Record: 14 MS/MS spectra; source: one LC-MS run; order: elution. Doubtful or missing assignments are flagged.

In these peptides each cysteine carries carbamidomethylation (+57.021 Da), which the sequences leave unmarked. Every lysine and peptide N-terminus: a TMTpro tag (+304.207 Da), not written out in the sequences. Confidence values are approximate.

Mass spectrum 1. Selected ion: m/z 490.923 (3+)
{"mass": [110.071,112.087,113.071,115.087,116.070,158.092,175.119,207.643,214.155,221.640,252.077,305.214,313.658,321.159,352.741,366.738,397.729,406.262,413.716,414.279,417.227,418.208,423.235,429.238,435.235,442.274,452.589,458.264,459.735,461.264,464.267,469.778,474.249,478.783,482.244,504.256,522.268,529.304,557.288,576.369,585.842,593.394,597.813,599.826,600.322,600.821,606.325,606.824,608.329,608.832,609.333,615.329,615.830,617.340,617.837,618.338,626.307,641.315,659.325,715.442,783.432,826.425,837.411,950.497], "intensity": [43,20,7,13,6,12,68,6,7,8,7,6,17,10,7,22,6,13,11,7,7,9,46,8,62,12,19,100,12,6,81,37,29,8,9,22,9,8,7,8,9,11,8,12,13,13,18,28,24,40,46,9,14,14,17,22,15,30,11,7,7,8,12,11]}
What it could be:
1) TLGRHS[Phospho]PYR 0.99
Modifications: phosphorylation on S6 | Intensity explained: 40% | Precursor neutral mass: 1469.747 Da
Marked peaks:
m/z 110.071: imm H
m/z 112.087: imm R-NH3
m/z 158.092: y1-NH3+
m/z 175.119: y1+
m/z 305.214: whole tag
m/z 321.159: y2-NH3+
m/z 366.738: b4++
m/z 406.262: b1+
m/z 417.227: y3-H2O+
m/z 418.208: y3-NH3+
m/z 435.235: y3+
m/z 458.264: precursor-H3PO4+++
m/z 469.778: b6-H3PO4++
m/z 504.256: y4-H3PO4+
m/z 576.369: b3+
m/z 641.315: y5-H3PO4+
m/z 715.442: b4-NH3+

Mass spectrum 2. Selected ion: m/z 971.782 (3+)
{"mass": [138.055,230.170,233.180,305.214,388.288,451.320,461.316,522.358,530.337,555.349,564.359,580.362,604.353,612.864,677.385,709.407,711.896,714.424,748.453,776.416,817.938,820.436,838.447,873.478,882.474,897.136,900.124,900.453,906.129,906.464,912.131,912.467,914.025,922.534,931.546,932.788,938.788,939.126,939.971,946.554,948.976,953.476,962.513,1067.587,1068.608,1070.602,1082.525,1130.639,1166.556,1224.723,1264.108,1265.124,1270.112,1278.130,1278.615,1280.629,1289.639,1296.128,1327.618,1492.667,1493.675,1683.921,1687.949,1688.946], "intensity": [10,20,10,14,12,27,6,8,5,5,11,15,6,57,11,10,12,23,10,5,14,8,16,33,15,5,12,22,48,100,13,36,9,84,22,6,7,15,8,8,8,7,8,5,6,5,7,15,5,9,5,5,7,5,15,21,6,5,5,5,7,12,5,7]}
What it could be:
1) KRSEDES[Phospho]ET[Phospho]EDEEEK with an M+1 precursor 0.99
Modifications: phosphorylation on S7 and phosphorylation on T9 | Intensity explained: 24% | Precursor neutral mass: 2912.324 Da (M+1 peak)
Marked peaks:
m/z 305.214: whole tag
m/z 451.320: y1+
m/z 555.349: b4++
m/z 580.362: y2+
m/z 604.353: b5-NH3++
m/z 612.864: b5++
m/z 677.385: b6++
m/z 709.407: y3+
m/z 711.896: b7-H3PO4++
m/z 776.416: b8-H3PO4++
m/z 820.436: y4-H2O+
m/z 838.447: y4+
m/z 938.788: precursor-H3PO4+++
m/z 939.126: precursor-H3PO4+++ 13C
m/z 953.476: y5+
m/z 1082.525: y6+
m/z 1224.723: b5+

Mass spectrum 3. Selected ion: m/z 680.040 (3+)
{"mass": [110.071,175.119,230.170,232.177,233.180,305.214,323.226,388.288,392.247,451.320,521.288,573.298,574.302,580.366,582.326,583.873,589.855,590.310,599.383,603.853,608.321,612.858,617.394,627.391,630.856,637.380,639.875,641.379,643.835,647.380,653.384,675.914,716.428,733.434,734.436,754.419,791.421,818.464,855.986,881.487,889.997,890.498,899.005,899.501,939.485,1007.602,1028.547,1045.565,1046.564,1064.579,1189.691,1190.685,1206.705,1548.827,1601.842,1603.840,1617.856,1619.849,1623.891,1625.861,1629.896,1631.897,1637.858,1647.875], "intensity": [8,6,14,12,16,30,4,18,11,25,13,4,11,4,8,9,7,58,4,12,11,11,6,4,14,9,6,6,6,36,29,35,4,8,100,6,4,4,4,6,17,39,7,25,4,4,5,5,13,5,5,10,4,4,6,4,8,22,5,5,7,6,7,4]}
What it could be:
1) SES[Phospho]PSKPGEK 0.98
Modifications: phosphorylation on S3 | Intensity explained: 46% | Precursor neutral mass: 2037.098 Da
Marked peaks:
m/z 305.214: whole tag
m/z 392.247: b1+
m/z 451.320: y1+
m/z 521.288: b2+
m/z 580.366: y2+
m/z 583.873: y5++
m/z 590.310: b3-H3PO4+
m/z 599.383: int PSK-H2O
m/z 603.853: b6-H3PO4++
m/z 617.394: int PSK
m/z 627.391: y6++
m/z 637.380: y3+
m/z 643.835: b6-H2O++
m/z 647.380: precursor-H3PO4+++
m/z 675.914: y7++
m/z 716.428: y4-H2O+
m/z 734.436: y4+
m/z 1206.705: b6-H3PO4+

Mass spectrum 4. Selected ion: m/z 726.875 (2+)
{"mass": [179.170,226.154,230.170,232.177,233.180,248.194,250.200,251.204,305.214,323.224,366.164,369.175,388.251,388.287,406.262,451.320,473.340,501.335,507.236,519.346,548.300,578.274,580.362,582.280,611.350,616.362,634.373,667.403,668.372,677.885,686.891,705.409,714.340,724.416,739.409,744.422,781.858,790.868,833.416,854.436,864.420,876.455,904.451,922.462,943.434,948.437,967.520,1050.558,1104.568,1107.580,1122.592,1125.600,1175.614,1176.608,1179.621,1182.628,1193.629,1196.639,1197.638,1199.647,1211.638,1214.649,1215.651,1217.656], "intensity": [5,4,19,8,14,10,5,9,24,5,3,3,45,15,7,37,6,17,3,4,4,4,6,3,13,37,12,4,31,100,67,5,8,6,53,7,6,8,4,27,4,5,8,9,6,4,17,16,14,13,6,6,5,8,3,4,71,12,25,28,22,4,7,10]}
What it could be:
1) T[Phospho]IDAGCK 0.99
Modifications: phosphorylation on T1 | Intensity explained: 40% | Precursor neutral mass: 1451.735 Da
Marked peaks:
m/z 305.214: whole tag
m/z 451.320: y1+
m/z 501.335: b2-H3PO4+
m/z 611.350: y2+
m/z 616.362: b3-H3PO4+
m/z 668.372: y3+
m/z 677.885: precursor-H3PO4++
m/z 714.340: b3+
m/z 739.409: y4+
m/z 744.422: b5-H3PO4+
m/z 854.436: y5+
m/z 904.451: b6-H3PO4+
m/z 967.520: y6+

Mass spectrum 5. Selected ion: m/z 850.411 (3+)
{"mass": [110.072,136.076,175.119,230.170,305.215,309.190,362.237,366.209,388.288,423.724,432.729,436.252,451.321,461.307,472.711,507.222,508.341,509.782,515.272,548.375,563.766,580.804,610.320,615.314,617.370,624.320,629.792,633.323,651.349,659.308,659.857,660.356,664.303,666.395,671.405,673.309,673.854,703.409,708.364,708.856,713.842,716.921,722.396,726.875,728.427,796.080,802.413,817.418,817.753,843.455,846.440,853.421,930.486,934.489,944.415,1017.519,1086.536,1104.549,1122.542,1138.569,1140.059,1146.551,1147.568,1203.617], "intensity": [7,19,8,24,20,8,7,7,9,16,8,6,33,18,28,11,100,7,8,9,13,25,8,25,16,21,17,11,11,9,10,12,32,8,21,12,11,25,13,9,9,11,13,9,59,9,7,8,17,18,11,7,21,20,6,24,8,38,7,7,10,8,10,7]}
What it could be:
1) RSS[Phospho]NDSLNSVSSSDGYGK with an M+1 precursor 0.65
2) RS[Phospho]SNDSLNSVSSSDGYGK with an M+1 precursor 0.30
Precursor neutral mass: 2548.211 Da (M+1 peak)
Marked peaks, taking the likeliest candidate:
m/z 136.076: imm Y
m/z 305.215: whole tag
m/z 309.190: b3-H3PO4++
m/z 366.209: b4-H3PO4++
m/z 423.724: b5-H3PO4++
m/z 451.321: y1+
m/z 472.711: b5++
m/z 507.222: b6-H2O++
m/z 508.341: y2+
m/z 563.766: b7-H2O++
m/z 580.804: b8-H3PO4++
m/z 617.370: b3-H3PO4+
m/z 624.320: b9-H3PO4++
m/z 629.792: b8++
m/z 664.303: b9-H2O++
m/z 671.405: y3+
m/z 673.309: b9++
m/z 673.854: b10-H3PO4++
m/z 713.842: b10-H2O++
m/z 728.427: y4+
m/z 817.418: precursor-H3PO4+++
m/z 817.753: precursor-H3PO4+++ 13C
m/z 843.455: y5+
m/z 846.440: b5-H3PO4+
m/z 930.486: y6+
m/z 944.415: b5+
m/z 1017.519: y7+
m/z 1086.536: y8-H2O+
m/z 1104.549: y8+
m/z 1203.617: y9+

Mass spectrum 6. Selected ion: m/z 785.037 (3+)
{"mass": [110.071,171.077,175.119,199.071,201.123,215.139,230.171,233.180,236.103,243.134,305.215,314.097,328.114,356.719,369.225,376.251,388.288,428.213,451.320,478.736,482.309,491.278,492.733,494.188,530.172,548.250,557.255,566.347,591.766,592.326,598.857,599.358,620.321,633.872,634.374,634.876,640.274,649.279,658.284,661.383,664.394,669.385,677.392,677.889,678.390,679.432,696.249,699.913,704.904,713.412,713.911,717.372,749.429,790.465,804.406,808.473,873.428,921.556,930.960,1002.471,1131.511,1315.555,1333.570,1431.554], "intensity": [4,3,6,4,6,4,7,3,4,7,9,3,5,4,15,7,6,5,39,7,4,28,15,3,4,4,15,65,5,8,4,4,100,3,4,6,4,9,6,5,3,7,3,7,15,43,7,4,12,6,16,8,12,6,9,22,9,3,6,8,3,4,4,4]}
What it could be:
1) ADEPSS[Phospho]EESDLEIDK with an M+1 precursor 0.85
2) ADEPSSEES[Phospho]DLEIDK with an M+1 precursor 0.10
Modifications: phosphorylation on S6 | Intensity explained: 58% | Precursor neutral mass: 2352.089 Da (M+1 peak)
Marked peaks, taking the likeliest candidate:
m/z 215.139: int LE-CO
m/z 243.134: int LE
m/z 305.215: whole tag
m/z 376.251: b1+
m/z 451.320: y1+
m/z 491.278: b2+
m/z 566.347: y2+
m/z 592.326: a3+
m/z 620.321: b3+
m/z 679.432: y3+
m/z 717.372: b4+
m/z 790.465: y4-H2O+
m/z 804.406: b5+
m/z 808.473: y4+
m/z 873.428: b6-H3PO4+
m/z 921.556: y5+
m/z 1002.471: b7-H3PO4+
m/z 1131.511: b8-H3PO4+
m/z 1333.570: b10-H3PO4+
m/z 1431.554: b10+

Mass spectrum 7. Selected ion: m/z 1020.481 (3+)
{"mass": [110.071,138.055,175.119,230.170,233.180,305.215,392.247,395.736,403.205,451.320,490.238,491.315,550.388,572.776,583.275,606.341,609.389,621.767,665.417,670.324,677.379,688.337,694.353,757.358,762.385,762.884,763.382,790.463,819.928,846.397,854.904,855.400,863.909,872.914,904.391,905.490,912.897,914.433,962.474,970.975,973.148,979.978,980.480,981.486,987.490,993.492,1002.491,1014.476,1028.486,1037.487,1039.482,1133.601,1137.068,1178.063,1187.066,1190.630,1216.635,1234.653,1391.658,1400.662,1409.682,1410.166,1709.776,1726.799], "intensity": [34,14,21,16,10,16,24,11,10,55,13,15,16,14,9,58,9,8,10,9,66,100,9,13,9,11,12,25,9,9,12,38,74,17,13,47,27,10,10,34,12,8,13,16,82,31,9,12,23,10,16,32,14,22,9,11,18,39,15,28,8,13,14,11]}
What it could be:
1) SVDALDDLTPPSTAESGSRS[Phospho]PTSNGGR with an M+1 precursor 0.98
Modifications: phosphorylation on S20 | Intensity explained: 62% | Precursor neutral mass: 3058.421 Da (M+1 peak)
Marked peaks:
m/z 175.119: y1+
m/z 305.215: whole tag
m/z 392.247: b1+
m/z 403.205: y4+
m/z 490.238: y5+
m/z 491.315: b2+
m/z 572.776: y12-H3PO4++
m/z 583.275: int PPSTAE
m/z 606.341: b3+
m/z 621.767: y12++
m/z 670.324: y7-H2O+
m/z 677.379: b4+
m/z 688.337: y7+
m/z 757.358: y8-H3PO4+
m/z 790.463: b5+
m/z 863.909: y18-H3PO4++
m/z 904.391: y18-NH3++
m/z 905.490: b6+
m/z 912.897: y18++
m/z 914.433: y19-H3PO4++
m/z 970.975: y20-H3PO4++
m/z 987.490: precursor-H3PO4+++
m/z 1014.476: precursor-NH3+++
m/z 1028.486: y21-H3PO4++
m/z 1133.601: b8+
m/z 1137.068: b20-H3PO4++
m/z 1178.063: y24-H3PO4++
m/z 1216.635: b9-H2O+
m/z 1234.653: b9+
m/z 1726.799: y18-H3PO4+

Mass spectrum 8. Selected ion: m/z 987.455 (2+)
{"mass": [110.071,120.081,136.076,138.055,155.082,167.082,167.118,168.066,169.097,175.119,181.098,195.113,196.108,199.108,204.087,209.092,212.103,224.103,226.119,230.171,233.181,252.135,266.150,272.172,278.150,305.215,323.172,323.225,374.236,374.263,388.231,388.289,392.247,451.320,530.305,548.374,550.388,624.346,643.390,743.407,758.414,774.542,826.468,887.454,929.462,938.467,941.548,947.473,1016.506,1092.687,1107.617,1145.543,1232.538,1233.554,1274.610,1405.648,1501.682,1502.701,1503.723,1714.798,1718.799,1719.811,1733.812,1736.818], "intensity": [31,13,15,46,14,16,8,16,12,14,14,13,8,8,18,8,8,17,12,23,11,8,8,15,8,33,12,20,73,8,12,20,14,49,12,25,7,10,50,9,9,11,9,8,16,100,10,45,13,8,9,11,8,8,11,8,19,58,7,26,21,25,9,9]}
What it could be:
1) S[Phospho]PMQEEEDLAAGVGR with an M+1 precursor 0.90
Modifications: phosphorylation on S1 | Intensity explained: 16% | Precursor neutral mass: 1972.895 Da (M+1 peak)
Marked peaks:
m/z 175.119: y1+
m/z 305.215: whole tag
m/z 388.231: y4+
m/z 530.305: y6+
m/z 643.390: y7+
m/z 758.414: y8+
m/z 887.454: y9+
m/z 1016.506: y10+
m/z 1145.543: y11+
m/z 1232.538: b8-H3PO4+
m/z 1501.682: y14+

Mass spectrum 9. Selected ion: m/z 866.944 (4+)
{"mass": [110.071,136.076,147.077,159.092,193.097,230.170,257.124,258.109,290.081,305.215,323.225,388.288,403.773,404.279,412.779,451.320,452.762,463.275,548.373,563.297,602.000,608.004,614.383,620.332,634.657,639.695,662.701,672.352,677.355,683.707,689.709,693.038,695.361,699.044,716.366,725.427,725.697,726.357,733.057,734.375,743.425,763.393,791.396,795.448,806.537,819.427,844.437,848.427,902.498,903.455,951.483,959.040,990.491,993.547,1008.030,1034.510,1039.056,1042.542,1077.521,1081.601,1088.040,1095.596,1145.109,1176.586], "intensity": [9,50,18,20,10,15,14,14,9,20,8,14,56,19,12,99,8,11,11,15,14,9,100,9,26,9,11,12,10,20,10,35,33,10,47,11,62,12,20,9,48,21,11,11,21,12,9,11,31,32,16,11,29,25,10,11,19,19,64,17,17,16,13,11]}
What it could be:
1) KS[Phospho]PSEARQDVDLCLVSSCEYK with an M+1 precursor 0.99
Modifications: phosphorylation on S2 | Intensity explained: 59% | Precursor neutral mass: 3463.747 Da (M+1 peak)
Marked peaks:
m/z 136.076: imm Y
m/z 290.081: int CE
m/z 305.215: whole tag
m/z 403.773: b2-H3PO4++
m/z 451.320: y1+
m/z 452.762: b2++
m/z 563.297: b9+++
m/z 614.383: y2+
m/z 634.657: b11+++
m/z 672.352: b12+++
m/z 725.697: b13+++
m/z 743.425: y3+
m/z 763.393: b14+++
m/z 795.448: b9-H3PO4++
m/z 806.537: b2-H3PO4+
m/z 844.437: b9++
m/z 902.498: b11-H3PO4++
m/z 903.455: y4+
m/z 951.483: b11++
m/z 959.040: b12-H3PO4++
m/z 990.491: y5+
m/z 1008.030: b12++
m/z 1039.056: b13-H3PO4++
m/z 1077.521: y6+
m/z 1088.040: b13++
m/z 1095.596: b14-H3PO4++
m/z 1176.586: y7+

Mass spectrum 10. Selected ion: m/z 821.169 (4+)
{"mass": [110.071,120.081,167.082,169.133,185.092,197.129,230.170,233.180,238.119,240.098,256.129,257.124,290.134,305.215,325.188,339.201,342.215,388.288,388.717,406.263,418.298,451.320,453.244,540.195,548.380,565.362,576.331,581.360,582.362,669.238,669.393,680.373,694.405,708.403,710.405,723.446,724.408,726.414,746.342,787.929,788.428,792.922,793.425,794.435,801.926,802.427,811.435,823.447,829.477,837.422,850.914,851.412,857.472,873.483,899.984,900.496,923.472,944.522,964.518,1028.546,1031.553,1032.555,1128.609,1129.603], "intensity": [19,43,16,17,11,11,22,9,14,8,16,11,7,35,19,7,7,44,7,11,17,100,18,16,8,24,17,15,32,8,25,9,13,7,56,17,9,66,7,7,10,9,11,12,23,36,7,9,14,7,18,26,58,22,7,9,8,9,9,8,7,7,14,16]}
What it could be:
1) TTS[Phospho]FAESCKPVQQPSAFGSMK with an M+1 precursor 0.50
2) TT[Phospho]SFAESCKPVQQPSAFGSMK with an M+1 precursor 0.30
3) TTS[Phospho]FAESCKPVQ[Deamidated]QPSAFGSMK 0.10
Precursor neutral mass: 3280.647 Da (M+1 peak)
Marked peaks, taking the likeliest candidate:
m/z 120.081: imm F
m/z 238.119: int PSA-H2O
m/z 256.129: int PSA
m/z 305.215: whole tag
m/z 325.188: int PVQ
m/z 406.263: b1+
m/z 451.320: y1+
m/z 453.244: int PVQQ
m/z 576.331: b3-H3PO4+
m/z 582.362: y2+
m/z 669.393: y3+
m/z 680.373: int SCK
m/z 708.403: y4-H2O+
m/z 726.414: y4+
m/z 794.435: b5-H3PO4+
m/z 801.926: b9-H3PO4++
m/z 802.427: b9-H3PO4++ 13C
m/z 850.914: b9++
m/z 851.412: b9++ 13C
m/z 873.483: y5+
m/z 899.984: b11-H3PO4++
m/z 923.472: b6-H3PO4+
m/z 944.522: y6+
m/z 1031.553: y7+
m/z 1032.555: y7+ 13C
m/z 1128.609: y8+
m/z 1129.603: y8+ 13C

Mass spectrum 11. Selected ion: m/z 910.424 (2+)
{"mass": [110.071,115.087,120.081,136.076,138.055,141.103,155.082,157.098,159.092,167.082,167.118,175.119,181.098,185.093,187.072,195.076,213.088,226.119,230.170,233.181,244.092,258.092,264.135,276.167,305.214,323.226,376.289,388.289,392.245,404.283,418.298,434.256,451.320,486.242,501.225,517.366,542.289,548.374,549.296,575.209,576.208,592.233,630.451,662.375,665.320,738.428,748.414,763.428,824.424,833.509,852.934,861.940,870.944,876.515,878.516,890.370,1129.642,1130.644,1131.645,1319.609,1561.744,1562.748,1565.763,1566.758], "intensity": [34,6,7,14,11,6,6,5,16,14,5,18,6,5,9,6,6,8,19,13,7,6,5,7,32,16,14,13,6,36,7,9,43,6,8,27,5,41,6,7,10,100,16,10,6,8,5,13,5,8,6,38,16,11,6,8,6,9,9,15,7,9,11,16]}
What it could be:
1) VLIS[Phospho]DSLDPCCR with an M+1 precursor 0.35
2) VLISDS[Phospho]LDPCCR with an M+1 precursor 0.15
Precursor neutral mass: 1818.833 Da (M+1 peak)
Marked peaks, taking the likeliest candidate:
m/z 175.119: y1+
m/z 305.214: whole tag
m/z 376.289: a1+
m/z 404.283: b1+
m/z 517.366: b2+
m/z 575.209: y4-NH3+
m/z 576.208: y4-NH3+ 13C
m/z 592.233: y4+
m/z 630.451: b3+
m/z 1129.642: b8-H3PO4+
m/z 1130.644: b8-H3PO4+ 13C
m/z 1131.645: b8-H3PO4+ 13C2

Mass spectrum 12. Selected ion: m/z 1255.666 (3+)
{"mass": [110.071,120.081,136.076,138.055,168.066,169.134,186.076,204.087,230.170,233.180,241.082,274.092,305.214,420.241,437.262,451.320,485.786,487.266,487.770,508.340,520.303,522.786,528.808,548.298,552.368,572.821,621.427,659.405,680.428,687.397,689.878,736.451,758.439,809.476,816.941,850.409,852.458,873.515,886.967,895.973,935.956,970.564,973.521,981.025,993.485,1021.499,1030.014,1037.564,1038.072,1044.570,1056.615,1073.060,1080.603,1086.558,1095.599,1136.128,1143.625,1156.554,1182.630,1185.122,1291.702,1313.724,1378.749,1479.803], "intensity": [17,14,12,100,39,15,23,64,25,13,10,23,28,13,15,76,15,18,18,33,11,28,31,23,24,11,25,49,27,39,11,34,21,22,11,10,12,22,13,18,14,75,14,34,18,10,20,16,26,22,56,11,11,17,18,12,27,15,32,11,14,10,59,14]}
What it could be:
1) GADILRGS[Phospho]PSYTQASLGLLTPVSGTQEQTK with an M+1 precursor 0.98
Modifications: phosphorylation on S8 | Intensity explained: 45% | Precursor neutral mass: 3763.976 Da (M+1 peak)
Marked peaks:
m/z 136.076: imm Y
m/z 305.214: whole tag
m/z 451.320: y1+
m/z 485.786: b7-NH3++
m/z 520.303: a3+
m/z 528.808: b8-H3PO4++
m/z 548.298: b3+
m/z 552.368: y2+
m/z 680.428: y3+
m/z 689.878: y10++
m/z 809.476: y4+
m/z 816.941: b13-H3PO4++
m/z 852.458: b14-H3PO4++
m/z 895.973: b15-H3PO4++
m/z 935.956: b15-H2O++
m/z 970.564: b7-NH3+
m/z 981.025: b17-H3PO4++
m/z 1021.499: b17-NH3++
m/z 1030.014: b17++
m/z 1037.564: b18-H3PO4++
m/z 1038.072: b18-H3PO4++ 13C
m/z 1056.615: b8-H3PO4+
m/z 1086.558: b18++
m/z 1095.599: y7+
m/z 1182.630: y8+
m/z 1378.749: y10+
m/z 1479.803: y11+

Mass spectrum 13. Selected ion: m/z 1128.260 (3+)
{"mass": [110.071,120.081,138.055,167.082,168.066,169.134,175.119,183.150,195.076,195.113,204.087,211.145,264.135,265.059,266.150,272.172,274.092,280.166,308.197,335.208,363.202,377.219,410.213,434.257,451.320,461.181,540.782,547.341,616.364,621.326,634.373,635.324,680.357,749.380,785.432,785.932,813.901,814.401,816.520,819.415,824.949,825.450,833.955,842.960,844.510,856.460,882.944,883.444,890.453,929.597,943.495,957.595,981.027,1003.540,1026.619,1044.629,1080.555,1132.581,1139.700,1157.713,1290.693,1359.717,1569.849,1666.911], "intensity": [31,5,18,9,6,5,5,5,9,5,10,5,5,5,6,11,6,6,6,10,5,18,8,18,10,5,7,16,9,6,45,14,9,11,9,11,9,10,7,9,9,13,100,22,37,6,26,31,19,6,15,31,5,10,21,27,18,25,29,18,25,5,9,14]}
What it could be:
1) ELSPLISLPS[Phospho]PVPPLS[Phospho]PIHSNQQTLPR with an M+1 precursor 0.99
Modifications: phosphorylation on S10 and phosphorylation on S16 | Intensity explained: 68% | Precursor neutral mass: 3381.758 Da (M+1 peak)
Marked peaks:
m/z 110.071: imm H
m/z 175.119: y1+
m/z 183.150: int PL-CO
m/z 195.113: int PP
m/z 211.145: int PL
m/z 265.059: int PS[Phospho]
m/z 272.172: y2+
m/z 308.197: int PPL
m/z 363.202: y6-NH3++
m/z 434.257: b1+
m/z 461.181: int PS[Phospho]PV
m/z 540.782: y9++
m/z 547.341: b2+
m/z 616.364: b3-H2O+
m/z 634.373: b3+
m/z 680.357: y12-H3PO4++
m/z 785.432: y14-H3PO4++
m/z 785.932: y14-H3PO4++ 13C
m/z 816.520: a5+
m/z 833.955: y15-H3PO4++
m/z 844.510: b5+
m/z 856.460: y7+
m/z 882.944: y15++
m/z 883.444: y15++ 13C
m/z 929.597: a6+
m/z 943.495: y8+
m/z 957.595: b6+
m/z 1026.619: b7-H2O+
m/z 1044.629: b7+
m/z 1080.555: y9+
m/z 1139.700: b8-H2O+
m/z 1157.713: b8+
m/z 1290.693: y11+
m/z 1359.717: y12-H3PO4+
m/z 1569.849: y14-H3PO4+
m/z 1666.911: y15-H3PO4+

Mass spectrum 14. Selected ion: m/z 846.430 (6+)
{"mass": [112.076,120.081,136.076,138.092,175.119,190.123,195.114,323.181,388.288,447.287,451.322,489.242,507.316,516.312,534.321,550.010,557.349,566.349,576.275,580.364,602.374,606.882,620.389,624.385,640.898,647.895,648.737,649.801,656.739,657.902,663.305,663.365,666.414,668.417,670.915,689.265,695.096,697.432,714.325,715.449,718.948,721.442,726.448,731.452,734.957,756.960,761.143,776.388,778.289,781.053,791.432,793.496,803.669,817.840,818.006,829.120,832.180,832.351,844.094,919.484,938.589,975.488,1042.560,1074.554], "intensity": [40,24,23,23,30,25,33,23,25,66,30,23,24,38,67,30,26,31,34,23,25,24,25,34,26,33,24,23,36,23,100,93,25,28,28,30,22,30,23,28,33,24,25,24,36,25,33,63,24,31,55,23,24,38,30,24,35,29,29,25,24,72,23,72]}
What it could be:
1) AASEQQADTSGGDS[Phospho]PKDESKPPFSYAQLIVQAISSAQDR with an M+1 precursor 0.40
2) AASEQQADTS[Phospho]GGDSPKDESKPPFSYAQLIVQAISSAQDR with an M+1 precursor 0.15
3) AASEQQADT[Phospho]SGGDSPKDESKPPFSYAQLIVQAISSAQDR with an M+1 precursor 0.15
4) AASEQQADTSGGDSPKDESKPPFS[Phospho]YAQLIVQAISSAQDR with an M+1 precursor 0.10
Precursor neutral mass: 5072.536 Da (M+1 peak)
Marked peaks, taking the likeliest candidate:
m/z 120.081: imm F
m/z 136.076: imm Y
m/z 175.119: y1+
m/z 447.287: b2+
m/z 489.242: y4+
m/z 516.312: b3-H2O+
m/z 534.321: b3+
m/z 576.275: y5+
m/z 663.305: y6+
m/z 663.365: b4+
m/z 776.388: y7+
m/z 791.432: b5+
m/z 919.484: b6+
m/z 975.488: y9+
m/z 1074.554: y10+

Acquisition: The biological source of the sample is Homo sapiens. Sample conditions: strain: HEC-50B; material: cells; time: 12 days culture; extract: phosphopeptides (Fe-NTA enrichment); mixed conditions: wild type and MAPK14 knockout, 2D monolayer and 3D spheroid; fraction: 2. Digestion: trypsin. Fragmentation was carried out by HCD, with Orbitrap Exploris 480 as the instrument.